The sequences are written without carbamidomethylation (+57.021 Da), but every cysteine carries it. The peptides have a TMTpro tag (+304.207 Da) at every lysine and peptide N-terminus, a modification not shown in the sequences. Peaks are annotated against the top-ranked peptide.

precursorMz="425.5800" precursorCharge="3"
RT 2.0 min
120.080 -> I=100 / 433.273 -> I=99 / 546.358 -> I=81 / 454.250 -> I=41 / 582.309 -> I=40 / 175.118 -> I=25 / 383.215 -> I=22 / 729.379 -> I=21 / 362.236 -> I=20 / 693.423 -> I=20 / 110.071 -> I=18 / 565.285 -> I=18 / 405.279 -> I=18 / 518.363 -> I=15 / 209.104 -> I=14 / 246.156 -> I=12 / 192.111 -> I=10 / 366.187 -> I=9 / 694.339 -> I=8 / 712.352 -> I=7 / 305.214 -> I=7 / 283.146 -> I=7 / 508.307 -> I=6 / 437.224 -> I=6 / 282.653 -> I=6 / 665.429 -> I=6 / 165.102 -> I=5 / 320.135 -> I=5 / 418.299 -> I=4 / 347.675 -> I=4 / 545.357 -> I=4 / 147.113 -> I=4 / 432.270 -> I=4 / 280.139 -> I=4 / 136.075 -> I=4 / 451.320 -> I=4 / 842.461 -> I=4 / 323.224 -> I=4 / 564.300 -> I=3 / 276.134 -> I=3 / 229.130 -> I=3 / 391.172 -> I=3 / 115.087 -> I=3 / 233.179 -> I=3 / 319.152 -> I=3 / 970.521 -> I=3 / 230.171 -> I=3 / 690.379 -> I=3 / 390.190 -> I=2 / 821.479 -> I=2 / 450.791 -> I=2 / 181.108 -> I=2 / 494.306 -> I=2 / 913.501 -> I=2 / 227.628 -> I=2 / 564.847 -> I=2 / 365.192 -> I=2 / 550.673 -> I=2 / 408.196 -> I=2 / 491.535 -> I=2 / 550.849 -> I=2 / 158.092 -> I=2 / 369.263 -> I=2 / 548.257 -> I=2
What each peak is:
m/z 110.071: Imm-H
m/z 120.080: Imm-F
m/z 158.092: y1-17
m/z 175.118: y1
m/z 181.108: int AH-28
m/z 192.111: y3^2
m/z 209.104: int AH
m/z 227.628: y4^2
m/z 229.130: y2-17
m/z 246.156: y2
m/z 276.134: int FQ
m/z 280.139: int AHA
m/z 283.146: y5-17^2
m/z 305.214: whole tag
m/z 362.236: b1
m/z 365.192: y6^2
m/z 366.187: y3-17
m/z 383.215: y3
m/z 405.279: a2
m/z 408.196: int QAHA
m/z 433.273: b2
m/z 437.224: y4-17
m/z 454.250: y4
m/z 518.363: a3
m/z 546.358: b3
m/z 565.285: y5-17
m/z 582.309: y5
m/z 665.429: a4
m/z 693.423: b4
m/z 712.352: y6-17
m/z 729.379: y6
m/z 821.479: b5
m/z 842.461: y7
m/z 913.501: y8
Peptide: GALFQAHAR
Reliability: 99%
Chemical formula: C51[13C]7H92N16[15N]2O14
Calculated monoisotopic mass: 1273.7216 Da
Residues whose order the peaks leave open: none

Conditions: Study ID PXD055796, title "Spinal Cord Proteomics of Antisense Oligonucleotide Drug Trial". organism=Homo sapiens. Experimental condition: run type: fraction series; material: spinal cord tissue; extract: high-pH reversed-phase peptide fraction; fraction: 06. The protease used was trypsin. MS/MS on Orbitrap Astral, fragmentation by HCD.